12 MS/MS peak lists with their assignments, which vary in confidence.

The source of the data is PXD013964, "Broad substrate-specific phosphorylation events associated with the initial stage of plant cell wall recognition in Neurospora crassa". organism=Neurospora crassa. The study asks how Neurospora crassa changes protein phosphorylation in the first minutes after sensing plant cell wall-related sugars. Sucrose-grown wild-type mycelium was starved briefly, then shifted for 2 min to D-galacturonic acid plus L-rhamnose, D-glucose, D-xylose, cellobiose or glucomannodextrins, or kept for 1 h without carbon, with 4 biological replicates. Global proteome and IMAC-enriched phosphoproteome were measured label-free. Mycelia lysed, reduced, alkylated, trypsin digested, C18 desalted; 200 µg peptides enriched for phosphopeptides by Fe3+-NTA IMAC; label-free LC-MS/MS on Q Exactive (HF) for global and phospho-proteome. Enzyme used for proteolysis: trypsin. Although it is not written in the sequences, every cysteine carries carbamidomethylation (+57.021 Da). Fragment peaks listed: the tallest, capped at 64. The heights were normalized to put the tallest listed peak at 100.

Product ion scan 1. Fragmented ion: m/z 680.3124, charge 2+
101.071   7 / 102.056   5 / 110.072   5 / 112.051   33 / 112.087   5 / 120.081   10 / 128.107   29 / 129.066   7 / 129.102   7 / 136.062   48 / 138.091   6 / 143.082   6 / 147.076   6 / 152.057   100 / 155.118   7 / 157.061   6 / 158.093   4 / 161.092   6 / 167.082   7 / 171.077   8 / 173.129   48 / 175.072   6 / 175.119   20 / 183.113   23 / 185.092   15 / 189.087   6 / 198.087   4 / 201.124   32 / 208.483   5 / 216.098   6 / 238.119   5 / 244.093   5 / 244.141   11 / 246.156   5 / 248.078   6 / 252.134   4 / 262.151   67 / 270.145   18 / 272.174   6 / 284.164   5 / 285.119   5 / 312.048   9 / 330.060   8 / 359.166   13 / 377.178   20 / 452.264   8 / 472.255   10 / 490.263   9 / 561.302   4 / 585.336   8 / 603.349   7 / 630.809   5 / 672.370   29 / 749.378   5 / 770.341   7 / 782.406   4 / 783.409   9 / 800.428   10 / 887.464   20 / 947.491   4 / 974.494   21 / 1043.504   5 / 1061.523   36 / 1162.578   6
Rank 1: VTSSSQS[Phospho]LIDSR
Confidence: 0.99
Share of listed intensity explained: 55%
Bond coverage: 7 of 11
Organism: Neurospora crassa
Order taken from the database: V1-T2, S3-Q6
What each peak is: y1+ +R 175.119 | y2+ +S 262.151 | y3+ +D 377.178 | y4+ +I 490.263 | y5+ +L 603.349 | y6+ +S[Phospho] 770.341 | b2+ +VT 201.124 | y1-NH3+ 158.093 | y2-H2O+ 244.141 | y3-H2O+ 359.166 | y4-H2O+ 472.255 | y5-H2O+ 585.336 | y6-H3PO4+ 672.370 | y7-H3PO4+ 800.428 | y8-H3PO4+ 887.464 | y9-H3PO4+ 974.494 | y10-H3PO4+ 1061.523 | y11-H3PO4+ 1162.578 | b2-H2O+ 183.113 | b3-H2O+ 270.145 | a2+ 173.129 | int(SS-CO) 147.076 | int(SS-H2O) 157.061 | int(TS-CO) 161.092 | int(TS-H2O) 171.077 | int(SS) 175.072 | int(TS) 189.087 | int(SQ-H2O) 198.087 | int(SQ) 216.098 | immonium Q 101.071 | immonium R-NH3 112.087

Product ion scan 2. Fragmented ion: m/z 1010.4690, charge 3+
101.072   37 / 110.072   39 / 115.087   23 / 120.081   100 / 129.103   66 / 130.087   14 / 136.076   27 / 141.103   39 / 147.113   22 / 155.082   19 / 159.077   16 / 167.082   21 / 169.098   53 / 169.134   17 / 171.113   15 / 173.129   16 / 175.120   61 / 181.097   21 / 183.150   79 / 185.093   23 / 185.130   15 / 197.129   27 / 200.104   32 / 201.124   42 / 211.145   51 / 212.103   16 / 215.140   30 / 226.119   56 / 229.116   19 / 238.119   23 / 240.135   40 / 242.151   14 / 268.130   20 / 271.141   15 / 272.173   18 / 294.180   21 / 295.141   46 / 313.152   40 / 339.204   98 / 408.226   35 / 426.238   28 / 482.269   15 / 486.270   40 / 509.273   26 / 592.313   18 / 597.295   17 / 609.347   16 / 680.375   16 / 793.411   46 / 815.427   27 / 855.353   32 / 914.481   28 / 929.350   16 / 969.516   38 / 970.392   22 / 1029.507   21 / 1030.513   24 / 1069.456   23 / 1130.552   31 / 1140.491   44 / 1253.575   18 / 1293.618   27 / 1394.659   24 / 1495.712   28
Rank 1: KLGHSEFGLPIQSAAPS[Phospho]TPGT[Phospho]PVDSTFK
Confidence: 0.40
Other contenders: KLGHSEFGLPIQSAAPST[Phospho]PGT[Phospho]PVDSTFK (prob. 0.25); KLGHSEFGLPIQSAAPS[Phospho]T[Phospho]PGTPVDSTFK (prob. 0.10); KLGHSEFGLPIQS[Phospho]AAPSTPGT[Phospho]PVDSTFK (prob. 0.05)
The site of the modification is ambiguous.
What each peak is for the leading candidate: y1+ +K 147.113 | y2+ +F 294.180 | y4+ +ST 482.269 | y5+ +D 597.295 | y7+ +PV 793.411 | b9+ 969.516 | y1-H2O+ 129.103 | y1-NH3+ 130.087 | y10-H3PO4+ 1030.513 | b3-H2O++ 141.103 | immonium Q 101.072 | immonium H 110.072 | immonium F 120.081

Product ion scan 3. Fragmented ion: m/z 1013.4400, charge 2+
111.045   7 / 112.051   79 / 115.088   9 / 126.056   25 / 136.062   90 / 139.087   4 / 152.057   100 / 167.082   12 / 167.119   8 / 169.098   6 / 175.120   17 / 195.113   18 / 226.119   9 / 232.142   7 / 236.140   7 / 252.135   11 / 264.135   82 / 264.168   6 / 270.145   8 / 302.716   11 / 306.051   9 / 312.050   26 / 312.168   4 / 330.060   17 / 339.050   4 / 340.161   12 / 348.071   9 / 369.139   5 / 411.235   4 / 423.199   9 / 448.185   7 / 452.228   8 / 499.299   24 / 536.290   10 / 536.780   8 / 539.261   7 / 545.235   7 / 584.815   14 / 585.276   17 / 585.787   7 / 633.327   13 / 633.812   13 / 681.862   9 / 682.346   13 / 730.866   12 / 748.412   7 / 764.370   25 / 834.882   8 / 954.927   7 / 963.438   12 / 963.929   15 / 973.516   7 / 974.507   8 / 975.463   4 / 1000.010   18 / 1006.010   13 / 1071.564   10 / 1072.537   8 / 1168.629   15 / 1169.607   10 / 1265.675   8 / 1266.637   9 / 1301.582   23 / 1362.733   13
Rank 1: VGGGPATSPGANES[Phospho]PQSGYGR
Confidence: 0.85
Share of listed intensity explained: 7%
Bond coverage: 5 of 20
Organism: Neurospora crassa
Order taken from the database: V1-S14, P15-Q16, G18-Y19
What each peak is: y1+ +R 175.120 | y2+ +G 232.142 | y4+ +GY 452.228 | y5+ +S 539.261 | y7+ +PQ 764.370 | b2-H2O+ 139.087

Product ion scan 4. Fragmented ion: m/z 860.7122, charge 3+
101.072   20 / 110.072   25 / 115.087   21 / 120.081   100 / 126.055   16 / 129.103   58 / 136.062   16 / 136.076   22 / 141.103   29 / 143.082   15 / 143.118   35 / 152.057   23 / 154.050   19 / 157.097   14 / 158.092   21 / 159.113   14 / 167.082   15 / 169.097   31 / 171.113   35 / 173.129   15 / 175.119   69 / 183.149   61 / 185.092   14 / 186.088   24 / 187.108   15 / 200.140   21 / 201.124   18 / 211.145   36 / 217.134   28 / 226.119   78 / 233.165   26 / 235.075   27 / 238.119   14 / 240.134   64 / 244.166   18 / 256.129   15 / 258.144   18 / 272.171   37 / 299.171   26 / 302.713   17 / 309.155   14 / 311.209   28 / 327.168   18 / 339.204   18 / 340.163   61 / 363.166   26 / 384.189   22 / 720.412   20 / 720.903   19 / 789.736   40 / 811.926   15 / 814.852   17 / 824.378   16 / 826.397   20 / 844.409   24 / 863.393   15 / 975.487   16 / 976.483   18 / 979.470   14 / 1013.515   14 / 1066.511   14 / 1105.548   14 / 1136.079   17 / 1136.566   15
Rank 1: GLSVSAPQNPFDDAAADHT[Phospho]NVSMR
Confidence: 0.35
Other contenders: GLSVSAPQNPFDDAAADHTNVS[Phospho]MR (prob. 0.20)
The site of the modification is ambiguous.
What each peak is for the leading candidate: y1+ +R 175.119 | b2+ +GL 171.113 | b3+ +S 258.144 | y1-NH3+ 158.092 | y4-NH3++ 238.119 | y7-H3PO4+ 826.397 | y15-H3PO4++ 814.852 | b3-H2O+ 240.134 | b4-H2O+ 339.204 | a2+ 143.118 | int(SAP) 256.129 | int(PQN) 340.163 | int(SAPQ) 384.189 | immonium Q 101.072 | immonium H 110.072 | immonium F 120.081

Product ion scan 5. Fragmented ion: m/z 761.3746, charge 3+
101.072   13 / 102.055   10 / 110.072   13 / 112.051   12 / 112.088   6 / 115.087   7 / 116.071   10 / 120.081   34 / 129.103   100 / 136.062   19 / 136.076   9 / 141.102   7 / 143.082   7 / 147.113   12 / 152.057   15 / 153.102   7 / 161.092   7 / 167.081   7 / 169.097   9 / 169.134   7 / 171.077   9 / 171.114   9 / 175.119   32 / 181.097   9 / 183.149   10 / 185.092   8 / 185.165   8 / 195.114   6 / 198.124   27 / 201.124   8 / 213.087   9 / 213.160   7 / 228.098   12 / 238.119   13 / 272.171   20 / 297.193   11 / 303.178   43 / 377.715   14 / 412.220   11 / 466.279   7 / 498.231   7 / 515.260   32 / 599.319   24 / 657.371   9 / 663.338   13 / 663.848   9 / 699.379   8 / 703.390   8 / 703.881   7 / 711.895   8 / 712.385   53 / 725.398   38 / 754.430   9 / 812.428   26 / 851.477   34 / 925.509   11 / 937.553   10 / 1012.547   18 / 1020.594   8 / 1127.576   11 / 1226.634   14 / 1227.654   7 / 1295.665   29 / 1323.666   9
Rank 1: FSNQGARKS[Phospho]VDSLSPIPDAGR
Confidence: 0.50
Other contenders: FS[Phospho]NQGARKSVDSLSPIPDAGR (prob. 0.40)
The site of the modification is ambiguous.
Organism: Neurospora crassa
What each peak is for the leading candidate: y1+ +R 175.119 | y3+ +AG 303.178 | y5+ +PD 515.260 | y7+ +PI 725.398 | y8+ +S 812.428 | y9+ +L 925.509 | y10+ +S 1012.547 | y11+ +D 1127.576 | y12+ +V 1226.634 | y5-NH3+ 498.231 | y13-H3PO4+ 1295.665 | y14-H3PO4++ 712.385 | immonium Q 101.072 | immonium R-NH3 112.088 | immonium F 120.081

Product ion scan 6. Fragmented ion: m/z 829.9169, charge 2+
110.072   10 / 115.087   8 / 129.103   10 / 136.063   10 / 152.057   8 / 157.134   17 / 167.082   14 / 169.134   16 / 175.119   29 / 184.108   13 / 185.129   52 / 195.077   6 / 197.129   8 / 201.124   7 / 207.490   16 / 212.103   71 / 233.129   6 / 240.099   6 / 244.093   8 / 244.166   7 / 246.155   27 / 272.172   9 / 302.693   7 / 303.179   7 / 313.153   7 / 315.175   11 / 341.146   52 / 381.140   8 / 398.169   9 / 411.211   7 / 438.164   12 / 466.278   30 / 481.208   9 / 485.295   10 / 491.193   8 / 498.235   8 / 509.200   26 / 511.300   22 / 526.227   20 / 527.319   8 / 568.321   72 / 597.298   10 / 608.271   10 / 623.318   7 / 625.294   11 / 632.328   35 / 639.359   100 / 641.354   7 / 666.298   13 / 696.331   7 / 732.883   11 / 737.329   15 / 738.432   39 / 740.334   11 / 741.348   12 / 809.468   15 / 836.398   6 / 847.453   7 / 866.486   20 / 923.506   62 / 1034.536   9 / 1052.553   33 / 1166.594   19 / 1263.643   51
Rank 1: LAIPNEGGAVAGPVS[Phospho]AR
Confidence: 0.99
Share of listed intensity explained: 70%
Bond coverage: 6 of 16
Organism: Neurospora crassa
Order taken from the database: L1-A2, I3-A9, G12-S15
What each peak is: y1+ +R 175.119 | y2+ +A 246.155 | y6+ 666.298 | y7+ +A 737.329 | y8+ +V 836.398 | b2+ +LA 185.129 | y3-H3PO4+ 315.175 | y5-H3PO4+ 511.300 | y6-H3PO4+ 568.321 | y7-H3PO4+ 639.359 | y8-H3PO4+ 738.432 | y9-H3PO4+ 809.468 | y10-H3PO4+ 866.486 | y11-H3PO4+ 923.506 | y12-H3PO4+ 1052.553 | y13-H3PO4+ 1166.594 | y14-H3PO4+ 1263.643 | y14-H3PO4++ 632.328 | a2+ 157.134 | int(PV-CO) 169.134 | int(PN-CO) 184.108 | int(PV) 197.129 | int(PN) 212.103 | int(NE) 244.093 | int(PNE) 341.146 | int(PNEG) 398.169 | int(PNEGGA) 526.227

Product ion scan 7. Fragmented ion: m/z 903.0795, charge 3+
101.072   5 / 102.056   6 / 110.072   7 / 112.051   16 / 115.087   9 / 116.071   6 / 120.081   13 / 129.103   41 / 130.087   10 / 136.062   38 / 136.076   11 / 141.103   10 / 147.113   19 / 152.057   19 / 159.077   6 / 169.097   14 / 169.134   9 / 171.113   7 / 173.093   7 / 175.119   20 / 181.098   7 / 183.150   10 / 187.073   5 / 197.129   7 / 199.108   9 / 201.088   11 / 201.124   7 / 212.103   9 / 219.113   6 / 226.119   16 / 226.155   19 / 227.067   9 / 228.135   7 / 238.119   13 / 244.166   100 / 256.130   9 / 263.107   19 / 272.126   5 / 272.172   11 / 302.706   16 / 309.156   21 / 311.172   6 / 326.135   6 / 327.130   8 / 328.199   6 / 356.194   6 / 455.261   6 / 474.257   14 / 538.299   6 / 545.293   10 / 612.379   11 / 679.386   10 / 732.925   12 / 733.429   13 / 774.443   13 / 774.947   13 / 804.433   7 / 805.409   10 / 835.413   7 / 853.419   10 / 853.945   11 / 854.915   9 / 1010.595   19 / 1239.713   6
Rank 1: AEAPVAEAIEAPASEETVET[Phospho]SAPETK
Confidence: 0.25
Other contenders: AEAPVAEAIEAPASEETVETS[Phospho]APETK (prob. 0.15); AEAPVAEAIEAPASEET[Phospho]VETSAPETK (prob. 0.15)
The site of the modification is ambiguous.
What each peak is for the leading candidate: y1+ +K 147.113 | y4+ +PET 474.257 | y5+ +A 545.293 | b2+ +AE 201.088 | b3+ +A 272.126 | y1-H2O+ 129.103 | y1-NH3+ 130.087 | y2-NH3++ 116.071 | a2+ 173.093 | immonium E 102.056

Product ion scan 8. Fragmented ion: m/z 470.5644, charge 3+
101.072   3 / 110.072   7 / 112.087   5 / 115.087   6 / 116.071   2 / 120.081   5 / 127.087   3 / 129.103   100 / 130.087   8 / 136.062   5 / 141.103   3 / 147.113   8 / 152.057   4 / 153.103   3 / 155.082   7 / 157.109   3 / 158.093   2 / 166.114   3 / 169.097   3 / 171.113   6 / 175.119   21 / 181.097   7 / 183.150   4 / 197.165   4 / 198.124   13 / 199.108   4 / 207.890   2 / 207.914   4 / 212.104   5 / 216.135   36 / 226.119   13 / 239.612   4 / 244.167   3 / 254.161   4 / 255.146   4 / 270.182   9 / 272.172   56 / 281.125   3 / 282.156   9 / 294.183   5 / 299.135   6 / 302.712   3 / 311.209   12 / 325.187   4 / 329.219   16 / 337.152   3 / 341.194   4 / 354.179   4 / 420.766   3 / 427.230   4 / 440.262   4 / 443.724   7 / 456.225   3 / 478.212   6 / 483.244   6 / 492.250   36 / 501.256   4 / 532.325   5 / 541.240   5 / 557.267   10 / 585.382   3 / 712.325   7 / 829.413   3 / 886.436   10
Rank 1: SKIPGGSKTDS[Phospho]PR
Confidence: 0.98
Share of listed intensity explained: 50%
Bond coverage: 4 of 12
Organism: Neurospora crassa
Order taken from the database: S1-K2, P4-S11
What each peak is: y1+ +R 175.119 | y2+ +P 272.172 | y10++ 541.240 | b2+ +SK 216.135 | b3+ +I 329.219 | y1-H2O+ 157.109 | y1-NH3+ 158.093 | y2-H2O+ 254.161 | y2-NH3+ 255.146 | y3-H3PO4+ 341.194 | y4-H3PO4+ 456.225 | y5-H3PO4+ 557.267 | y8-H3PO4+ 829.413 | y9-H3PO4+ 886.436 | y9-H3PO4++ 443.724 | y10-H3PO4++ 492.250 | b2-H2O+ 198.124 | b2-NH3+ 199.108 | b3-H2O+ 311.209 | int(PG-CO) 127.087 | int(PG) 155.082 | int(PGG) 212.104 | int(PGGS) 299.135 | int(IPGG) 325.187 | int(PGGSK) 427.230 | immonium R-NH3 112.087

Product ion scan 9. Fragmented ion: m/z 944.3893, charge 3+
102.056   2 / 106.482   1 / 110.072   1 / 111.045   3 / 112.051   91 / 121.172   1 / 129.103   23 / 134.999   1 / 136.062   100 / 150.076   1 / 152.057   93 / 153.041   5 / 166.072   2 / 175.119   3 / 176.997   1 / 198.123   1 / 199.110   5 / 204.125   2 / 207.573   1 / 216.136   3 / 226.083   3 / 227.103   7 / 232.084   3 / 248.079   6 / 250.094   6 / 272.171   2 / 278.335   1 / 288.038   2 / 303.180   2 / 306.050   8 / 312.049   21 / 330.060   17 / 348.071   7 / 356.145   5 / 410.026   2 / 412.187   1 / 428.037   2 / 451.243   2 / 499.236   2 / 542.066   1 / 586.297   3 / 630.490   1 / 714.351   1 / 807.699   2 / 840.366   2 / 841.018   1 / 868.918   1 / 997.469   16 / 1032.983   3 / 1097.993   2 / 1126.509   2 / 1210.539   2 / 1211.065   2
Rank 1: S[Phospho]KPEEGAMSASGS[Phospho]PTKEPGEQPGEQR
Confidence: 0.30
Other contenders: SKPEEGAMS[Phospho]ASGS[Phospho]PTKEPGEQPGEQR (prob. 0.20); S[Phospho]KPEEGAMSASGSPT[Phospho]KEPGEQPGEQR (prob. 0.10); S[Phospho]KPEEGAMSAS[Phospho]GSPTKEPGEQPGEQR (prob. 0.05)
The site of the modification is ambiguous.
What each peak is for the leading candidate: y1+ +R 175.119 | y2+ +Q 303.180 | y5+ +PGE 586.297 | y6+ +Q 714.351 | y9+ +PGE 997.469 | y9++ 499.236 | y10+ +E 1126.509 | y17-H3PO4++ 868.918 | b2-H3PO4+ 198.123 | immonium E 102.056

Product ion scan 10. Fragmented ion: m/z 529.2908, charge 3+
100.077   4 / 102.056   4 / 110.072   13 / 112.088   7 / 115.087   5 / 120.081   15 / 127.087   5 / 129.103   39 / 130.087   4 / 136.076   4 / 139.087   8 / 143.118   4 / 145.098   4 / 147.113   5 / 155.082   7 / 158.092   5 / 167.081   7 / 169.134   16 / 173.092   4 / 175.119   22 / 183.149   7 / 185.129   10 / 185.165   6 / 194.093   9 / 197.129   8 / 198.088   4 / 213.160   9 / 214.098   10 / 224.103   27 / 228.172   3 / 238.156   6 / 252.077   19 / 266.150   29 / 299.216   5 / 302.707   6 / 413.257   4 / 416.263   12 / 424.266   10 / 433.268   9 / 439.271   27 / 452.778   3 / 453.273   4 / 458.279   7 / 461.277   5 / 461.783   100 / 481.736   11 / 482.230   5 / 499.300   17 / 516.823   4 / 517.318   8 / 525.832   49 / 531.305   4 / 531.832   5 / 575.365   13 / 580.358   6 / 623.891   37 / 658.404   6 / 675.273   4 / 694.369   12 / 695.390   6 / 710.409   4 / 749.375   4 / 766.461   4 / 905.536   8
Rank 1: ATS[Phospho]PVKPIGRPGLGR
Confidence: 0.99
Share of listed intensity explained: 48%
Bond coverage: 8 of 14
Organism: Neurospora crassa
Order taken from the database: A1-T2, I8-R10, P11-G14
What each peak is: y1+ +R 175.119 | y5+ 499.300 | y8++ +IGR 413.257 | y9++ +P 461.783 | y10++ +K 525.832 | y11++ +V 575.365 | y12++ +P 623.891 | y12+++ 416.263 | b2+ +AT 173.092 | y1-NH3+ 158.092 | y7-NH3+ 695.390 | y9-NH3+ 905.536 | y9-NH3++ 453.273 | y10-NH3++ 517.318 | y13-H3PO4++ 658.404 | b2-H2O+ 155.082 | a2+ 145.098 | int(PV-CO) 169.134 | int(PV) 197.129 | int(VK) 228.172 | int(PIGR) 424.266 | immonium R-NH3 112.088

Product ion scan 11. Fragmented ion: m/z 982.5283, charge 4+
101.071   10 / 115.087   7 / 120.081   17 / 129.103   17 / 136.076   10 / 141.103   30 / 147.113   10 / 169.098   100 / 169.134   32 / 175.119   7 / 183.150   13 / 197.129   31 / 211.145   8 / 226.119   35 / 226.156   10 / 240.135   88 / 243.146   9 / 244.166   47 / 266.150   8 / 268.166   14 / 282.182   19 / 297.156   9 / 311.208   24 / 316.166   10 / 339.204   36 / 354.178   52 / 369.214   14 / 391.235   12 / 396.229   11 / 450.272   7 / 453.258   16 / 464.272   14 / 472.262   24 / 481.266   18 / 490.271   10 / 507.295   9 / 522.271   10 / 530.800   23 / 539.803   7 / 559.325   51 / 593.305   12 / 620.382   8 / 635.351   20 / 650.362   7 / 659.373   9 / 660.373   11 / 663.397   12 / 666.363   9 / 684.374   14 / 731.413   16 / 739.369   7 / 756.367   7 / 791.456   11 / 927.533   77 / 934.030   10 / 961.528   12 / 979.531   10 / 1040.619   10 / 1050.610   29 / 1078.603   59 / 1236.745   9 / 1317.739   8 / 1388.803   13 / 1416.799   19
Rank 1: RPAQPIQTSVPAAVPALPQQPAAYAS[Phospho]PVIPVATPAFPK
Confidence: 0.70
Other contenders: RPAQPIQTSVPAAVPALPQQPAAY[Phospho]ASPVIPVATPAFPK (prob. 0.20)
The site of the modification is ambiguous.
Organism: Neurospora crassa
What each peak is for the leading candidate: y1+ +K 147.113 | y2+ +P 244.166 | y3+ +F 391.235 | y5+ +PA 559.325 | y6+ +T 660.373 | y7+ +A 731.413 | y9+ +PV 927.533 | y9++ 464.272 | y10+ +I 1040.619 | y12+ +PV 1236.745 | b4+ 453.258 | b6+ +PI 663.397 | b7+ +Q 791.456 | b7++ 396.229 | b9+ +TS 979.531 | b9++ 490.271 | b10+ +V 1078.603 | b10++ 539.803 | b13+ +PAA 1317.739 | b13++ 659.373 | b14+ +V 1416.799 | y1-H2O+ 129.103 | y2-H2O+ 226.156 | b9-H2O+ 961.528 | b9-H2O++ 481.266 | b10-H2O++ 530.800 | b13-H2O++ 650.362 | a10+ 1050.610 | a14+ 1388.803 | int(PA-CO) 141.103 | int(PA) 169.098 | int(VP-CO) 169.134 | int(PI-CO) 183.150 | int(VP) 197.129 | int(PI) 211.145 | int(QP) 226.119 | int(PAA) 240.135 | int(VPA) 268.166 | int(PAL) 282.182 | int(PAQ) 297.156 | int(PAF) 316.166 | int(QPI) 339.204 | int(PQQ) 354.178 | int(PVAT) 369.214 | int(PAQPI) 507.295 | int(PQQPA) 522.271 | int(PQQPAA) 593.305 | int(PAQPIQ) 635.351 | immonium Q 101.071 | immonium F 120.081 | immonium Y 136.076

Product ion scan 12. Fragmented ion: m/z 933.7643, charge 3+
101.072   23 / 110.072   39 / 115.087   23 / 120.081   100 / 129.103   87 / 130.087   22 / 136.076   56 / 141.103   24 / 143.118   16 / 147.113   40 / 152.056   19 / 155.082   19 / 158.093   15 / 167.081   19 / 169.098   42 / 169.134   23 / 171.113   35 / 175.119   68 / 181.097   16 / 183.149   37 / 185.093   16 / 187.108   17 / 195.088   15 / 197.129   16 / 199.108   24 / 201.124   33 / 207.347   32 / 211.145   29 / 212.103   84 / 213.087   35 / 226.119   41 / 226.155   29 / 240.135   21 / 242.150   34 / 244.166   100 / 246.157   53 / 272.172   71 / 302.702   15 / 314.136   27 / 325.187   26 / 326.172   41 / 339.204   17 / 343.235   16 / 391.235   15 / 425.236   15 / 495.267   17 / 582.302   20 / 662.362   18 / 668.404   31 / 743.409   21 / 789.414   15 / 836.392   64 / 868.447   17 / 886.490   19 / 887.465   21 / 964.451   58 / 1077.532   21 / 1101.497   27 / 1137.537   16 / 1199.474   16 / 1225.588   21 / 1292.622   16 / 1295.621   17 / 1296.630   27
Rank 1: GHSKSMSTSS[Phospho]IPNISQLGAPYGASDAR
Confidence: 0.25
Other contenders: GHS[Phospho]KSMSTSSIPNISQLGAPYGASDAR (prob. 0.15); GHSKS[Phospho]MSTSSIPNISQLGAPYGASDAR (prob. 0.15); GHSKSMS[Phospho]TSSIPNISQLGAPYGASDAR (prob. 0.15)
The site of the modification is ambiguous.
What each peak is for the leading candidate: y1+ +R 175.119 | y2+ +A 246.157 | y3++ +D 181.097 | y8+ 836.392 | y10+ +GA 964.451 | y11+ +L 1077.532 | y13+ +SQ 1292.622 | b2+ +GH 195.088 | y1-NH3+ 158.093 | int(GAP) 226.119 | int(LGA) 242.150 | int(IPN) 325.187 | int(LGAP) 339.204 | immonium Q 101.072 | immonium H 110.072 | immonium Y 136.076